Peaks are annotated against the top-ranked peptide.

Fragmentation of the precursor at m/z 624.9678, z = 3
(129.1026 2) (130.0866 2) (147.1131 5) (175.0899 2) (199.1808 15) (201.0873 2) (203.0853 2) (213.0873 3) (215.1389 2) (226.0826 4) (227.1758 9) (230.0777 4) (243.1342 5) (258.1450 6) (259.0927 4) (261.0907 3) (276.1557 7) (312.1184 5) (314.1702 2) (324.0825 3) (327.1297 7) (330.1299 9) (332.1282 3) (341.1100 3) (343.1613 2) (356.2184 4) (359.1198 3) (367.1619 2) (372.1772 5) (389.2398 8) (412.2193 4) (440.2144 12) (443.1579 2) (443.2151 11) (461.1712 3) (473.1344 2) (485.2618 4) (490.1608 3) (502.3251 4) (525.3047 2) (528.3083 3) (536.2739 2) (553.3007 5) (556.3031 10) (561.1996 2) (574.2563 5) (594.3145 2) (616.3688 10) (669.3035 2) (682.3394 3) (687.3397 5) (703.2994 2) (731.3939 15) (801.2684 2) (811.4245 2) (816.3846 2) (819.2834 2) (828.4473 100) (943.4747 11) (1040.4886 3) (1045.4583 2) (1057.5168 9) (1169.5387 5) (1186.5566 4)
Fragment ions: 147.1131 -> y(1) +K, 276.1557 -> y(2) +E, 389.2398 -> y(3) +I, 502.3251 -> y(4) +L, 616.3688 -> y(5) +N, 731.3939 -> y(6) +D, 828.4473 -> y(7) +P, 943.4747 -> y(8) +D, 1057.5168 -> y(9) +N, 1186.5566 -> y(10) +E, 227.1758 -> b(2) +IL, 356.2184 -> b(3) +E, 485.2618 -> b(4) +E, 556.3031 -> b(5) +A, 687.3397 -> b(6) +M, 816.3846 -> b(7) +E, 1045.4583 -> b(9) +ND, 129.1026 -> y(1)-H2O, 130.0866 -> y(1)-NH3, 258.1450 -> y(2)-H2O, 811.4245 -> y(7)-NH3, 1040.4886 -> y(9)-NH3, 1169.5387 -> y(10)-NH3, 199.1808 -> a(2), 175.0899 -> int(AM-CO), 201.0873 -> int(EA), 203.0853 -> int(AM), 213.0873 -> int(DP), 215.1389 -> int(LE-CO), 230.0777 -> int(ND), 243.1342 -> int(LE), 259.0927 -> int(EE), 261.0907 -> int(ME), 312.1184 -> int(EEA-H2O), 327.1297 -> int(NDP), 330.1299 -> int(EEA), 332.1282 -> int(EAM), 341.1100 -> int(END-H2O), 343.1613 -> int(DNL), 359.1198 -> int(END), 372.1772 -> int(LEE), 440.2144 -> int(PDNL), 443.2151 -> int(LEEA), 461.1712 -> int(EEAM), 490.1608 -> int(MEND), 553.3007 -> int(PDNLI), 682.3394 -> int(PDNLIE)
Possible peptides: {"ILEEAMENDPDNLIEK": 0.99}
Molecular formula: C79H129N19O31S
Mass error: -0.4 ppm
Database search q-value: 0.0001
Protein: Sterol carrier protein 2 (LOC113497353, A0A7E5VWG5)
Location: 421-436
Order not fixed by the main ion series: none

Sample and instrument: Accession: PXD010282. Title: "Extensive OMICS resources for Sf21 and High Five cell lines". Species in the dataset: Spodoptera frugiperda and Trichoplusia ni. Digestion was done with trypsin. Charge deconvolution was applied to those fragments whose charge was readable.